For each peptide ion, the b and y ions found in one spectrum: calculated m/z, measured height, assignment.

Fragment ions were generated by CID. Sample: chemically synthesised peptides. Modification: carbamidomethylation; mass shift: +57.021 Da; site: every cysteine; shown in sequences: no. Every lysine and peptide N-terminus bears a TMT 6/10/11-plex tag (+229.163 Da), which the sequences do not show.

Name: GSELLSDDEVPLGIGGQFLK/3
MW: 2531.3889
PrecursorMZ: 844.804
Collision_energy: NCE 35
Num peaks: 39
245.184 50 y2(2+)
374.224 20 b2
376.276 380 y1
382.747 20 y4(2+)
411.258 20 y5(2+)
439.768 20 y6(2+)
489.360 310 y2
496.311 30 y7(2+)
503.266 40 b3
524.821 80 y8(2+)
581.363 20 y9(2+)
616.350 70 b4
629.890 919 y10(2+)
636.428 230 y3
679.424 100 y11(2+)
729.434 170 b5
743.945 40 y12(2+)
764.487 90 y4
801.459 180 y13(2+)
816.466 200 b6
821.508 290 y5
858.972 20 y14(2+)
878.530 460 y6
902.488 30 y15(2+)
931.493 50 b7
959.030 20 y16(2+)
991.614 70 y7
1015.572 30 y17(2+)
1046.520 50 b8
1048.635 100 y8
1080.094 90 y18(2+)
1161.719 20 y9
1175.563 150 b9
1258.772 340 y10
1274.631 999 b10
1484.768 50 b12
1486.883 10 y12
1541.790 20 b13
1654.874 30 b14

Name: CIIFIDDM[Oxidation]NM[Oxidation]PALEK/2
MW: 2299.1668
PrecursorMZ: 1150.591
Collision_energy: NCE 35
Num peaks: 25
376.276 250 y1
390.201 187 b1
503.285 312 b2
505.318 187 y2
616.369 624 b3
618.402 156 y3
763.437 624 b4
786.492 780 y5
876.521 593 b5
933.528 94 y6
991.548 999 b6
1047.571 94 y7
1106.575 843 b7
1194.606 250 y8
1253.611 62 b8
1309.633 312 y9
1367.654 125 b9
1424.660 281 y10
1514.689 219 b10
1537.744 125 y11
1682.779 31 b12
1684.812 156 y12
1795.863 62 b13
1797.896 94 y13
1924.906 94 b14

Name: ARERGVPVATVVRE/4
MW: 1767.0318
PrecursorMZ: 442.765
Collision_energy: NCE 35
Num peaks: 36
202.119 10 y3(2+)
248.156 40 b4(3+)
251.653 30 y4(2+)
267.163 20 b5(3+)
300.186 70 b6(3+)
301.207 10 b1
302.177 40 y5(2+)
304.162 50 y2
332.536 529 b7(3+)
337.695 20 y6(2+)
365.559 839 b8(3+)
371.730 20 b4(2+)
389.238 999 b9(3+)
394.903 30 y11(3+)
400.240 80 b5(2+)
403.230 569 y3
422.921 410 b10(3+)
435.756 60 y8(2+)
449.775 10 b6(2+)
455.944 90 b11(3+)
457.308 20 b2
485.290 10 y9(2+)
489.951 30 y13(3+)
498.301 40 b7(2+)
502.298 270 y4
513.801 70 y10(2+)
541.000 30 b13(3+)
547.835 450 b8(2+)
583.354 470 b9(2+)
586.351 20 b3
591.851 10 y11(2+)
603.346 300 y5
633.878 190 b10(2+)
656.373 60 y12(2+)
674.383 160 y6
683.412 30 b11(2+)

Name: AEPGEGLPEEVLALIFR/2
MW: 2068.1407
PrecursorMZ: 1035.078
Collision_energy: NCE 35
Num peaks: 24
430.250 500 b2
527.303 100 b3
584.324 50 b4
619.393 50 y5
713.367 300 b5
770.388 100 b6
820.456 150 y15(2+)
831.545 50 y7
883.472 450 b7
884.978 50 y16(2+)
960.588 200 y8
1186.683 649 y10
1238.610 50 b10
1299.767 50 y11
1337.679 150 b11
1356.789 350 y12
1450.763 50 b12
1485.831 100 y13
1521.800 50 b13
1542.853 50 y14
1634.884 100 b14
1639.905 999 y15
1768.948 100 y16
1895.036 50 b16